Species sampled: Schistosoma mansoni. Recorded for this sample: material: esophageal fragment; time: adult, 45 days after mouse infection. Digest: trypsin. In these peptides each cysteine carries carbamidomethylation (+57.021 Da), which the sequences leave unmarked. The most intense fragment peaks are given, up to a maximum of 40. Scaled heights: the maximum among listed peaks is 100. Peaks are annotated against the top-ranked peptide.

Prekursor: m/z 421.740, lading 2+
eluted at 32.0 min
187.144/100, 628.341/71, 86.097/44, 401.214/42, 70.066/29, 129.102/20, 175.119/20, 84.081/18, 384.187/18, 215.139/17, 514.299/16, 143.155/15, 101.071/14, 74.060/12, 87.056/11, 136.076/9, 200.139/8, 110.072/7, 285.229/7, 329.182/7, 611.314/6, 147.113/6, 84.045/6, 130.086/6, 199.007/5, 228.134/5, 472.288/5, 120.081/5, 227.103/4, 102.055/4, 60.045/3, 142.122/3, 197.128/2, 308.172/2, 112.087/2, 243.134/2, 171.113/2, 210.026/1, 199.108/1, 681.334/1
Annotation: {"y1+ +R": 175.119, "y3+ +PE": 401.214, "y4+ +I": 514.299, "y5+ +N": 628.341, "b2+ +TL": 215.139, "b3+ +N": 329.182, "y3-NH3+": 384.187, "y5-NH3+": 611.314, "b2-H2O+": 197.128, "a1+": 74.060, "a2+": 187.144, "PE-CO internal": 199.108, "LN-CO internal": 200.139, "PE internal": 227.103, "LN internal": 228.134, "P immonium": 70.066, "E-H2O immonium": 84.045, "L/I immonium": 86.097, "N immonium": 87.056, "E immonium": 102.055, "R-NH3 immonium": 112.087}
Putative IDs: {"TLNIPER": "very high"}
Molecular formula: C36H63N11O12 | Calculated mass: 841.4658 Da | Protein: Alpha-mannosidase (A0A3Q0KLW3) | Location: 613-619 | Species: Schistosoma mansoni | Observed mass: 841.465 Da